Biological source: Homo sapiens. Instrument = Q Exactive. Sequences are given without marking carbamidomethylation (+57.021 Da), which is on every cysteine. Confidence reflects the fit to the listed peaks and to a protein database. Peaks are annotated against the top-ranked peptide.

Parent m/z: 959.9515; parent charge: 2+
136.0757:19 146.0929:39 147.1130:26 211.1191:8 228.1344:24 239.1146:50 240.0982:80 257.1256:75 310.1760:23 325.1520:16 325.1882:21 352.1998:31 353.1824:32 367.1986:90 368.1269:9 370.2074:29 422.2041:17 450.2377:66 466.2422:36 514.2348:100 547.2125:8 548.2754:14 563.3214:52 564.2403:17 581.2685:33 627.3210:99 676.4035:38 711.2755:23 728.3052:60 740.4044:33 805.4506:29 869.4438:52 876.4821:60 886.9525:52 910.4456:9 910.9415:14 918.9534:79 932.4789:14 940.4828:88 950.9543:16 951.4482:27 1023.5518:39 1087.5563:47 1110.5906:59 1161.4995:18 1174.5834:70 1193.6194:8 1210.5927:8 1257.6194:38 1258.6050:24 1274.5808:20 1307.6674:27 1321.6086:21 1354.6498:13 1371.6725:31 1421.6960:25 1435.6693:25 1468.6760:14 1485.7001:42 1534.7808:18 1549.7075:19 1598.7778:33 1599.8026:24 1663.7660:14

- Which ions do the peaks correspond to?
  147.1130: y1 +K | 310.1760: y2 +Y | 367.1986: y3 +G | 514.2348: y4 +M[Oxidation] | 627.3210: y5 +I | 740.4044: y6 +I | 869.4438: y7 +E | 940.4828: y8 +A | 1087.5563: y9 +F | 1174.5834: y10 +S | 1321.6086: y11 +M[Oxidation] | 1435.6693: y12 +N | 1549.7075: y13 +N | 257.1256: b2 +QQ | 370.2074: b3 +L | 450.2377: y4-CH4SO | 563.3214: y5-CH4SO | 676.4035: y6-CH4SO | 805.4506: y7-CH4SO | 876.4821: y8-CH4SO | 1023.5518: y9-CH4SO | 1110.5906: y10-CH4SO | 1257.6194: y11-CH4SO | 1371.6725: y12-CH4SO | 1485.7001: y13-CH4SO | 1598.7778: y14-CH4SO | 239.1146: b2-H2O | 240.0982: b2-NH3 | 352.1998: b3-H2O | 353.1824: b3-NH3 | 466.2422: b4-H2O | 581.2685: b5-NH3 | 728.3052: b6-NH3 | 1161.4995: b10-H2O | 1274.5808: b11-H2O | 950.9543: p-H2O²⁺ | 951.4482: p-NH3²⁺ | 228.1344: int(LN) | 368.1269: int(M[Oxidation]GY) | 136.0757: imm Y | 1258.6050: y11-CH4SO isotope | 1599.8026: y14-CH4SO isotope

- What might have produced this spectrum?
  * QQLNNM[Oxidation]SFAEIIM[Oxidation]GYK | 99%